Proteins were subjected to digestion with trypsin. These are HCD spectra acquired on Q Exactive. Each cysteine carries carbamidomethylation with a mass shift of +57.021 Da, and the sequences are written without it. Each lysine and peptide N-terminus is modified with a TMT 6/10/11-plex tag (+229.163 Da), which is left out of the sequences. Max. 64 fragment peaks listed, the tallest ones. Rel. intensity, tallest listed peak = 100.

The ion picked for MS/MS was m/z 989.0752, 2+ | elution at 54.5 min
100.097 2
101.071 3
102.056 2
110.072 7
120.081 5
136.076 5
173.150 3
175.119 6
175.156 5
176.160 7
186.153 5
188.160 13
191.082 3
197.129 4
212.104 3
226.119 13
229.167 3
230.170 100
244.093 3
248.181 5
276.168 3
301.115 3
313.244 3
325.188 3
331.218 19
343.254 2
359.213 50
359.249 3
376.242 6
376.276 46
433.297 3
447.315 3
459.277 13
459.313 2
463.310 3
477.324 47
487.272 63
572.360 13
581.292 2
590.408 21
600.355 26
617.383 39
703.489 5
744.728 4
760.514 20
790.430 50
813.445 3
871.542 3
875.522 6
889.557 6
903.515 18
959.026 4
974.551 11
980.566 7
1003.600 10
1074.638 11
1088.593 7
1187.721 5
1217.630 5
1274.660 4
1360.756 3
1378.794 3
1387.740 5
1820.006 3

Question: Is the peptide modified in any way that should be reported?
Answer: Yes, specifically oxidation to kynurenine on W4.

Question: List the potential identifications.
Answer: EQLW(+3.99)LANEGLITK
Probability: 90%
Other contenders: nothing close

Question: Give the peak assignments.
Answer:
| m/z | ion |
|---|---|
| 101.07 | imm Q |
| 102.06 | imm E |
| 230.17 | whole tag |
| 244.09 | NE internal |
| 301.12 | NEG internal |
| 331.22 | a1 |
| 359.21 | b1 |
| 359.25 | y1-NH3 |
| 376.28 | y1 |
| 459.28 | a2 |
| 459.31 | y2-H2O |
| 477.32 | y2 |
| 487.27 | b2 |
| 572.36 | a3 |
| 590.41 | y3 |
| 600.36 | b3 |
| 703.49 | y4 |
| 760.51 | y5 |
| 790.43 | b4 |
| 871.54 | y6-H2O |
| 875.52 | a5 |
| 889.56 | y6 |
| 903.52 | b5 |
| 974.55 | b6 |
| 980.57 | precursor-NH3^2+ |
| 1003.60 | y7 |
| 1074.64 | y8 |
| 1088.59 | b7 |
| 1187.72 | y9 |
| 1217.63 | b8 |
| 1274.66 | b9 |
| 1360.76 | y10-NH3 |
| 1387.74 | b10 |

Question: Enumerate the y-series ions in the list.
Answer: y1, y2, y3, y4, y5, y6, y7, y8 and y9.

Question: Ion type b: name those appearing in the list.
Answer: b1, b2, b3, b4, b5, b6, b7, b8, b9 and b10.

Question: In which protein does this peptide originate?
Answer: Ras GTPase-activating-like protein IQGAP1 (Iqgap1, Q9JKF1), residues 739 to 751.

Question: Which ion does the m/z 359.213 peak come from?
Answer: Peak at m/z 359.213, assigned b1: the first residue (E), charge 1+.